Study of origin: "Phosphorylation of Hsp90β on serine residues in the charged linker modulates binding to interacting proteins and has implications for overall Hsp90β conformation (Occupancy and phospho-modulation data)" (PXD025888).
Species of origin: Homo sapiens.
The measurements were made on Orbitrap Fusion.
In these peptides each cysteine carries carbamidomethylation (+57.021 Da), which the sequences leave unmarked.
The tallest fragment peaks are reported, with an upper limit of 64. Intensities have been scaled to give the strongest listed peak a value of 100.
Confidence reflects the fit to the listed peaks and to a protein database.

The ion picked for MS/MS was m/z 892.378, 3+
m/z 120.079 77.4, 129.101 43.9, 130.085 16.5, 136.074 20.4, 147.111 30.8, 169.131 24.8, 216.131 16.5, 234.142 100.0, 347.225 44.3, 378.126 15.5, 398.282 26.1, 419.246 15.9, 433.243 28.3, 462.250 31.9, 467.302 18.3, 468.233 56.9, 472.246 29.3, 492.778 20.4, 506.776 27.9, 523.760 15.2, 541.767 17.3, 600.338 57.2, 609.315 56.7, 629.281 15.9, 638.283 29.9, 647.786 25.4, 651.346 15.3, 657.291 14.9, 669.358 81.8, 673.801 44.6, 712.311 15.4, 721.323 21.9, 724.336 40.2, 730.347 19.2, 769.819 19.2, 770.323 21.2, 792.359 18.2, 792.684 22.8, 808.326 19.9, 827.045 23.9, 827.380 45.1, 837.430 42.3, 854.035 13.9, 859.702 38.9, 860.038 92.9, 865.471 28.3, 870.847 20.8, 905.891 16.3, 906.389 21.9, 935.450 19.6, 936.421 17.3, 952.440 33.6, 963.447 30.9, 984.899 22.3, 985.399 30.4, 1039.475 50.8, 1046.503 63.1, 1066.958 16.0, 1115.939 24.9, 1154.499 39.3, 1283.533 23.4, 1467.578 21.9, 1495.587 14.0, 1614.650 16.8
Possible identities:
1) SDLRKS[Phospho]PVFS[Phospho]DEDSDLDFDISK (confidence 0.99)
Elemental formula: C108H169N27O48P2
Theoretical neutral mass: 2674.1089 Da
Share of listed intensity explained: 70%
Bonds covered: 14 of 21
Protein match: U3 small nucleolar ribonucleoprotein protein MPP10 (MPHOSPH10, O00566)
Position in protein: 158-179
Fragment ions: immonium F 120.079; y1-18 129.101; y1-17 130.085; y1 147.111; y2-18 216.131; y2 234.142; y3 347.225; internal DFD 378.126; internal LRK 398.282; b8-98^2 433.243; y4 462.250; b4 472.246; b9-98^2 506.776; b5 600.338; y5 609.315; b11-98^2 647.786; b6-98 669.358; b12-98^2 712.311; y6 724.336; b13-98^2 769.819; b13-98^2 13C 770.323; y7 837.430; prec-98^3 859.702; prec-98^3 13C 860.038; b8-98 865.471; b15-98^2 870.847; y16-98^2 905.891; y16-98^2 13C 906.389; y8-17 935.450; y8 952.440; b8 963.447; b17-98^2 984.899; b17-98^2 13C 985.399; y9 1039.475; b19-98^2 1115.939; y10 1154.499; y11 1283.533; y13-98 1467.578; y14-98 1614.650